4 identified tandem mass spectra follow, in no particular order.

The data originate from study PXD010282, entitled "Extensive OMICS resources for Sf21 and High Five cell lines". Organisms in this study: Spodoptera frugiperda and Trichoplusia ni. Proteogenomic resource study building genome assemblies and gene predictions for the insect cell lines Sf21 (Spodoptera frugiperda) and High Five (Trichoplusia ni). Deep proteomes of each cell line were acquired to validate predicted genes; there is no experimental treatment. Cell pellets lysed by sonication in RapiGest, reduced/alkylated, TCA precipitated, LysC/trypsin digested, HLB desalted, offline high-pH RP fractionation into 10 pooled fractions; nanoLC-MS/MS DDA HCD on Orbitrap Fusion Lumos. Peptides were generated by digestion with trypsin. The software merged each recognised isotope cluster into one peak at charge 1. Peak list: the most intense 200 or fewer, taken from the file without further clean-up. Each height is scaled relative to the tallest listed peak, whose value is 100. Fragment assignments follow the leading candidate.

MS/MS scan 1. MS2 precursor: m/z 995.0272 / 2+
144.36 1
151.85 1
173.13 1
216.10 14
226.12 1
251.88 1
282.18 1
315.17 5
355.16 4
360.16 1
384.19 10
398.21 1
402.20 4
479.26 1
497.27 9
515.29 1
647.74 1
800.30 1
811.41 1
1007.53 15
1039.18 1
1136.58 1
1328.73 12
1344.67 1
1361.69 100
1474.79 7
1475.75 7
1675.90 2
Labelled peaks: 811.41 y7; 1007.53 y9 +PV; 1136.58 y10 +E; 1361.69 y12 +PQ; 1474.79 y13 +I; 216.10 b2 +SQ; 315.17 b3 +V; 402.20 b4 +S; 515.29 b5 +I; 1344.67 y12-NH3; 384.19 b4-H2O; 497.27 b5-H2O; 226.12 internal PQ; 355.16 internal PQE
Leading candidate: SQVSIIPQEPVLFSGTMR, 0.90
Modified residues: none | Taxon: Trichoplusia ni | Residues the ladder does not order: S1-Q2, P7-Q8, P10-V11, L12-R18

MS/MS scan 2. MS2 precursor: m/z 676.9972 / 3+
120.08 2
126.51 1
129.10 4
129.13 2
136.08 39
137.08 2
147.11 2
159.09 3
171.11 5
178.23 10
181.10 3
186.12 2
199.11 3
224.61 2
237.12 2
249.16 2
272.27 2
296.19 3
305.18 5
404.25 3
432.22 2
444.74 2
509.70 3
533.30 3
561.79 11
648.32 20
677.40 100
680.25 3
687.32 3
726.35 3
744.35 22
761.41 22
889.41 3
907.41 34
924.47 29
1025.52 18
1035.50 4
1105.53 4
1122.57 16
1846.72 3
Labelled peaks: 147.11 y1 +K; 305.18 y3 +TG; 404.25 y4 +V; 533.30 y5 +E; 648.32 y6 +D; 761.41 y7 +I; 924.47 y8 +Y; 1025.52 y9 +T; 1122.57 y10 +P; 561.79 y10++; 687.32 b6; 744.35 b7 +G; 907.41 b8 +Y; 1105.53 b10 +PT; 129.10 y1-H2O; 186.12 y2-H2O; 726.35 b7-H2O; 889.41 b8-H2O; 171.11 internal PT-CO; 181.10 internal PT-H2O; 199.11 internal PT; 136.08 immonium Y; 137.08 immonium Y isotope
Leading candidate: KVENESGYPTYIDEVTGK, 0.99
Modified residues: none | Taxon: Trichoplusia ni | Residues the ladder does not order: K1-S6, T16-G17

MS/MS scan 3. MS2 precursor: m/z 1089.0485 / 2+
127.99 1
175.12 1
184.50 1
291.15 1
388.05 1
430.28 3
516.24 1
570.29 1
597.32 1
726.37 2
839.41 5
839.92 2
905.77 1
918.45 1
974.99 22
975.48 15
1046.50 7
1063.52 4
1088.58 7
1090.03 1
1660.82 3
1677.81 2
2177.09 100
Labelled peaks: 175.12 y1 +R; 430.28 y3 +RV; 1063.52 y8; 1677.81 y14; 839.41 y14++; 918.45 y16++ +SA; 974.99 y17++ +L; 597.32 b6; 726.37 b7 +E; 1046.50 y8-NH3; 2177.09 p; 516.24 internal PEFAA; 839.92 y14++ isotope
Leading candidate: LDLSAPEFAAVPYEEDRVR, 0.90
Modified residues: none | Taxon: Trichoplusia ni | Residues the ladder does not order: L1-D2, S4-A5, F8-V11, P12-D16, R17-V18

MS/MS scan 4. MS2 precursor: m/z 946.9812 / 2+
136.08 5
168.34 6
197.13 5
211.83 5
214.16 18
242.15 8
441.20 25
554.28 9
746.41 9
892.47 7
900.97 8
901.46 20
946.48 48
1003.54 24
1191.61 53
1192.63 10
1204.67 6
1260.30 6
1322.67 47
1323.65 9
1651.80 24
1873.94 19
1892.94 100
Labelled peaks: 746.41 y7; 1003.54 y10 +GTV; 1191.61 y12 +ST; 1322.67 y13 +M; 1651.80 y16 +TDL; 242.15 b2 +QI; 441.20 b4-NH3; 554.28 b5-NH3; 214.16 a2
Leading candidate: QITDLMSTGTVAMNVVGR, 0.90
Modified residues: none | Taxon: Trichoplusia ni | Residues the ladder does not order: Q1-I2, T3-L5, S7-T8, G9-V11, A12-R18